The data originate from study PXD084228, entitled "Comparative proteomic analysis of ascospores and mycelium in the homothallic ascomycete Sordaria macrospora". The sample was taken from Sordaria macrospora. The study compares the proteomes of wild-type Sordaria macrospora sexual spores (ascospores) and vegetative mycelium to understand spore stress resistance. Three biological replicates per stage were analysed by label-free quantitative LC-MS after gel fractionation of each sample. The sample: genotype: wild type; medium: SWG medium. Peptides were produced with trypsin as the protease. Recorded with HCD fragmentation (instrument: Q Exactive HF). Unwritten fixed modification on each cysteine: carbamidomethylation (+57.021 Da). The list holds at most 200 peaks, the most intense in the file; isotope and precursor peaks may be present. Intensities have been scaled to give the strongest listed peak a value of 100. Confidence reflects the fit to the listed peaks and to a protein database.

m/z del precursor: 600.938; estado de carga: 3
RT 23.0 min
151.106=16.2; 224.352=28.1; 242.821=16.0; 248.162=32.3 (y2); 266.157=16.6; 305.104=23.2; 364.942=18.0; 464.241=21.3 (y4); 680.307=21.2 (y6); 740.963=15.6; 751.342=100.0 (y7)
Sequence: LTCLSNM[Oxidation]DVASESETK (prob. 90%)
Modifications: oxidation on M7; Elemental formula: C71H121N19O31S2; Theoretical neutral mass: 1799.7917 Da; Bonds covered: 4 of 15; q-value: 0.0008; Source protein: Aminopeptidase (SMACR_00380, A0A8S8ZP02); Position in protein: 273-288; Taxon: Sordaria macrospora